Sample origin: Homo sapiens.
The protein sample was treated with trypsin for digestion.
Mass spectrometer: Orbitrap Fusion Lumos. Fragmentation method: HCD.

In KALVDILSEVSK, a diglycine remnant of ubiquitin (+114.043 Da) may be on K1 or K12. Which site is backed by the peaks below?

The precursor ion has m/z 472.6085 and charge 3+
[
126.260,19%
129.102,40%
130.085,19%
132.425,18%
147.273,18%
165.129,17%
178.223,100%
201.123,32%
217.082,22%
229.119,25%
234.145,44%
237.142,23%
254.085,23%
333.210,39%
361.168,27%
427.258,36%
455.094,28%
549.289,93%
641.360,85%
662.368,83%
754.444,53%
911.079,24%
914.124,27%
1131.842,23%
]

Take y5 at 549.289, b5 at 641.360 and y6 at 662.368: this evidence fits K1 and not K12. The peptide is K(gg)ALVDILSEVSK; the site is K1.

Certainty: 99%
Interpreted peaks: 129.102 y1-H2O | 130.085 y1-NH3 | 201.123 internal-LS | 217.082 internal-SE | 229.119 internal-DI | 234.145 y2 | 333.210 y3 | 427.258 b3 | 549.289 y5 | 641.360 b5 | 662.368 y6 | 754.444 b6